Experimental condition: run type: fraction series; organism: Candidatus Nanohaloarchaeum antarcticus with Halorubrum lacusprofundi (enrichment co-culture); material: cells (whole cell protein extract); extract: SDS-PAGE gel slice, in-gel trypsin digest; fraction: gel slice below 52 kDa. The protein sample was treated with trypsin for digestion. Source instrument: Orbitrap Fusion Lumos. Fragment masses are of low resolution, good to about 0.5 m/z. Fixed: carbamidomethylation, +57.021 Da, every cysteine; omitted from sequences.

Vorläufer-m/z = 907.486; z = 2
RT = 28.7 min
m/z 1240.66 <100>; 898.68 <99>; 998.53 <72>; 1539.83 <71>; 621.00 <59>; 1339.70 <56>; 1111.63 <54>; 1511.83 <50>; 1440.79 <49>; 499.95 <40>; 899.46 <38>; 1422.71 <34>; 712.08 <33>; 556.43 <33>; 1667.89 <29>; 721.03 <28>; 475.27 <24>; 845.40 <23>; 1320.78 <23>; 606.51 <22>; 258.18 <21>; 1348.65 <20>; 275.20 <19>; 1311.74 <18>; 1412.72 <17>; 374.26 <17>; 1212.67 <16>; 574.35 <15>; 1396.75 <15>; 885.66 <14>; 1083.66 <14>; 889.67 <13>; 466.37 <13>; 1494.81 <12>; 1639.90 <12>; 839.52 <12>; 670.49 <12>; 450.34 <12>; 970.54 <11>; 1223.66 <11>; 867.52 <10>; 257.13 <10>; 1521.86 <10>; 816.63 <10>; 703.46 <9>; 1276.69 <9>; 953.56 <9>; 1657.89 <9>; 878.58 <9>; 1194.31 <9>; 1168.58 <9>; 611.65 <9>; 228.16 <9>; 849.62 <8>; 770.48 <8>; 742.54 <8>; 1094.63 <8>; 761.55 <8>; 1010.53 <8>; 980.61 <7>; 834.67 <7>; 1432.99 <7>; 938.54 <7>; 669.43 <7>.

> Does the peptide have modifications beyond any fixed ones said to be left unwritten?
The answer is no.

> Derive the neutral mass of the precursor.
Evaluating 2 × (m/z − 1.00728) gives 1812.957 Da.

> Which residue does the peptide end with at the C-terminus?
Lysine (K).

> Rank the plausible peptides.
RPESAQTEVLEVTVQK
Estimated probability: 99%
Alternative assignments: none found

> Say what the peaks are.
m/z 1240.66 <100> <b11>; 898.68 <99> <precursor-H2O^2+>; 998.53 <72> <b9>; 1539.83 <71> <b14>; 621.00 <59> <b11^2+>; 1339.70 <56> <b12>; 1111.63 <54> <b10>; 1511.83 <50> <n/a>; 1440.79 <49> <b13>; 499.95 <40> <b9^2+>; 899.46 <38> <n/a>; 1422.71 <34> <b13-H2O>; 712.08 <33> <n/a>; 556.43 <33> <b10^2+>; 1667.89 <29> <b15>; 721.03 <28> <b13^2+>; 475.27 <24> <y4>; 845.40 <23> <n/a>; 1320.78 <23> <n/a>; 606.51 <22> <n/a>; 258.18 <21> <y2-NH3>; 1348.65 <20> <n/a>; 275.20 <19> <y2>; 1311.74 <18> <a12>; 1412.72 <17> <a13>; 374.26 <17> <y3>; 1212.67 <16> <a11>; 574.35 <15> <y5>; 1396.75 <15> <n/a>; 885.66 <14> <n/a>; 1083.66 <14> <a10>; 889.67 <13> <n/a>; 466.37 <13> <n/a>; 1494.81 <12> <n/a>; 1639.90 <12> <y15-H2O or a15>; 839.52 <12> <n/a>; 670.49 <12> <b12^2+>; 450.34 <12> <b8^2+>; 970.54 <11> <a9>; 1223.66 <11> <b11-NH3>; 867.52 <10> <n/a>; 257.13 <10> <y2-H2O>; 1521.86 <10> <b14-H2O>; 816.63 <10> <y7>; 703.46 <9> <y6>; 1276.69 <9> <n/a>; 953.56 <9> <n/a>; 1657.89 <9> <y15>; 878.58 <9> <n/a>; 1194.31 <9> <n/a>; 1168.58 <9> <n/a>; 611.65 <9> <n/a>; 228.16 <9> <n/a>; 849.62 <8> <n/a>; 770.48 <8> <b7>; 742.54 <8> <n/a>; 1094.63 <8> <b10-NH3>; 761.55 <8> <b14-H2O^2+>; 1010.53 <8> <n/a>; 980.61 <7> <b9-H2O>; 834.67 <7> <b15^2+>; 1432.99 <7> <n/a>; 938.54 <7> <n/a>; 669.43 <7> <b6>.

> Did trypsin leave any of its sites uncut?
The peptide contains none.